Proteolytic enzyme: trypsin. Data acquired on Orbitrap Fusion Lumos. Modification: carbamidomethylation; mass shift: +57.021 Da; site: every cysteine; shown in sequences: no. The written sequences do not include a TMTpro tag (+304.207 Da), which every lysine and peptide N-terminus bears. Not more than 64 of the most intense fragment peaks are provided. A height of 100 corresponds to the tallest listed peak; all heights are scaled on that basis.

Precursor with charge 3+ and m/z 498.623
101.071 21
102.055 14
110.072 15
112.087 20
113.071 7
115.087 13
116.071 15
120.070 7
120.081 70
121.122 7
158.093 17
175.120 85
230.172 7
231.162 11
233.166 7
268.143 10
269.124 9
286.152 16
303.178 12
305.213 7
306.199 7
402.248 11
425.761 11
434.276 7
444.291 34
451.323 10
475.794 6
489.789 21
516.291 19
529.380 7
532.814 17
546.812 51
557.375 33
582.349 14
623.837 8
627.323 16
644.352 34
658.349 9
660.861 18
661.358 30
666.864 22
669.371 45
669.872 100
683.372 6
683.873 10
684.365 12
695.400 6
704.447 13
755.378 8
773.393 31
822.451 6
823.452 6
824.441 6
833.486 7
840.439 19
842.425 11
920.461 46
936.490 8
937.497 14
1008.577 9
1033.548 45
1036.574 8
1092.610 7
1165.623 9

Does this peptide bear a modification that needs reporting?
Negative.

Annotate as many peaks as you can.
175.120 is y1, 303.178 is y2, 402.248 is y3, 516.291 is y4, 644.352 is y5, 773.393 is y6, 920.461 is y7, 1033.548 is y8, 231.162 is b1++, 425.761 is b4++, 489.789 is b5++, 1092.610 is b6, 546.812 is b6++, 158.093 is y1-NH3, 286.152 is y2-NH3, 627.323 is y5-NH3, 755.378 is y6-H2O, 557.375 is b2-NH3, 704.447 is b3-NH3, 833.486 is b4-NH3, 101.071 is imm. Q, 102.055 is imm. E, 112.087 is imm. R-NH3, 120.081 is imm. F, 305.213 is tag ion

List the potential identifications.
{"RLFEQNVQR": "high, 99%"}

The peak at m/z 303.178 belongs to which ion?
The peak at m/z 303.178 belongs to y2, i.e. the last 2 residues (QR), charge 1+.

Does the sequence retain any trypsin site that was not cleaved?
Yes: after R1 (1 in all).

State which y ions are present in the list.
y1, y2, y3, y4, y5, y6, y7 and y8.